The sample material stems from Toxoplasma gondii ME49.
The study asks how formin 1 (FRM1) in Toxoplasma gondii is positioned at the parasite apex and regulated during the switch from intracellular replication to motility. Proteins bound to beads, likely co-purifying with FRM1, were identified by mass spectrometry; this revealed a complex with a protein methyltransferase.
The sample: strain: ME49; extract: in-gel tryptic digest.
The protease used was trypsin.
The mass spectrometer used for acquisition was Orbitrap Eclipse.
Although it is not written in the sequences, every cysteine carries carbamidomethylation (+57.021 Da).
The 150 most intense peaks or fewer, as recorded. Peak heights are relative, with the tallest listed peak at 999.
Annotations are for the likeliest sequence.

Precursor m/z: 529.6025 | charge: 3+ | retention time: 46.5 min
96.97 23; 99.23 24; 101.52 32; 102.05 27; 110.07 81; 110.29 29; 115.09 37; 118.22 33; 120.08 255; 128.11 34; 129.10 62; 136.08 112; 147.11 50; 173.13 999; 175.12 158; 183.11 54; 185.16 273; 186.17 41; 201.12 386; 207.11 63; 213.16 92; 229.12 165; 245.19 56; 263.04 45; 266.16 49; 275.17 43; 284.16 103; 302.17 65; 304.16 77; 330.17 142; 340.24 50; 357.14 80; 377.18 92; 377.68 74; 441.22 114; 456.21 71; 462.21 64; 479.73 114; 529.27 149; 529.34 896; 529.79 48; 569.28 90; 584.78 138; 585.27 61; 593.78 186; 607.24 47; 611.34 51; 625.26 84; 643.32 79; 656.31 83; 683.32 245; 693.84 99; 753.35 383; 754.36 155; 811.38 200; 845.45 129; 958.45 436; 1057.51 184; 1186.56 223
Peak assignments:
102.05 imm E
110.07 imm H
120.08 imm F
173.13 a2+
175.12 y1+
183.11 b2-H2O+
201.12 b2+
229.12 VE internal
284.16 b3-H2O+
302.17 b3+
304.16 y2+
330.17 TVE internal
441.22 y3+
479.73 y7++
569.28 y4+
584.78 y9-H2O++
585.27 y9-NH3++
593.78 y9++
611.34 b6-H2O+
643.32 y10++
683.32 y5+
693.84 y11++
811.38 y6+
958.45 y7+
1057.51 y8+
1186.56 y9+
Best match: SLTVEVFQNQHER
Probability correct: 99%
Mods: none; Formula: C68H107N21O23; Theoretical neutral mass: 1585.7849 Da; Matched intensity: 57%; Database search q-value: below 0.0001; Protein: Zinc finger (CCCH type) motif-containing protein (TGME49_202900, S8F973); Location: 1100-1112; Order not fixed by the main ion series: S1-L2